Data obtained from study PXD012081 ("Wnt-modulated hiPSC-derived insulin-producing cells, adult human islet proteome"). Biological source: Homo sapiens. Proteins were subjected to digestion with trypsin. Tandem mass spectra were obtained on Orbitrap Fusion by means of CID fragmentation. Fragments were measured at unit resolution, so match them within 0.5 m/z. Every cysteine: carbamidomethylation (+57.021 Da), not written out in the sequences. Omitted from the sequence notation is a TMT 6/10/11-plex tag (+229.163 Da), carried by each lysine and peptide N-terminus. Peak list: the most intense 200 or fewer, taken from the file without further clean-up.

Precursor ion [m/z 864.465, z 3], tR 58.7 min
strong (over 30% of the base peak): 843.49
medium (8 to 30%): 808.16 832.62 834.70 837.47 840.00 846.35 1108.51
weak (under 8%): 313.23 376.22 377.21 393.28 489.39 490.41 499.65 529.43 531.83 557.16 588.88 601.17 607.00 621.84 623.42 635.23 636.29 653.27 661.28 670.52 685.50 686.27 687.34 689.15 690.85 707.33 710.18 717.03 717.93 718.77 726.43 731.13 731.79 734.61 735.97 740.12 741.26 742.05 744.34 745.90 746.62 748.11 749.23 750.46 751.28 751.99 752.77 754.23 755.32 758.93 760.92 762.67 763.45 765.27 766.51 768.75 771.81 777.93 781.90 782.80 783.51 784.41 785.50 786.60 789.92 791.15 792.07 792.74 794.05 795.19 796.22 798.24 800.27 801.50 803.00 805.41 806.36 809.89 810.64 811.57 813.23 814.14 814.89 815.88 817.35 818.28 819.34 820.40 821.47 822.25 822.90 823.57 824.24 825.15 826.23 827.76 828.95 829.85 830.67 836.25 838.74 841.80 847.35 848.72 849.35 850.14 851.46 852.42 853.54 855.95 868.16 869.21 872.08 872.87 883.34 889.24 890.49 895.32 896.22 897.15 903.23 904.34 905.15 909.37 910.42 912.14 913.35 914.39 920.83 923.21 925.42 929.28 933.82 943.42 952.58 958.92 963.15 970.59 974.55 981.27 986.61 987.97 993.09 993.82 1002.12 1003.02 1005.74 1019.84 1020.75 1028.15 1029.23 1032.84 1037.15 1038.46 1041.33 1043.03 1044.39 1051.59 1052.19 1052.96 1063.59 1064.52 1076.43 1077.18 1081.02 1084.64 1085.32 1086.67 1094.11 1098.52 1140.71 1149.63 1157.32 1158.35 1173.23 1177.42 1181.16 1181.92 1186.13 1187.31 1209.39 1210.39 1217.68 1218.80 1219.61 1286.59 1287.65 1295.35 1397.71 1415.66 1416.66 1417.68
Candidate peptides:
#1 M[Oxidation]PTKEDEEEDEPVVIK, 0.99
Molecular formula: C104[13C]12H190N21[15N]3O39S; Intensity explained: 16%; Cleavages seen: 5 of 15; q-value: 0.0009; Protein: Targeting protein for Xklp2 (TPX2, Q9ULW0); Protein positions: 497-512; Taxon: Homo sapiens; Observed mass: 2590.373 Da; Order not shown by the fragments: M1-D6, E7-D10, P12-V14
Peak identities: 376.22 -> y1+; 377.21 -> y1+ isotope; 489.39 -> y2+; 490.41 -> y2+ isotope; 557.16 -> b3-H2O+; 588.88 -> b6++; 784.41 -> y5+; 785.50 -> y5+ isotope; 840.00 -> b10++; 904.34 -> b11++; 913.35 -> y6+; 914.39 -> y6+ isotope; 1108.51 -> b15++ or y15++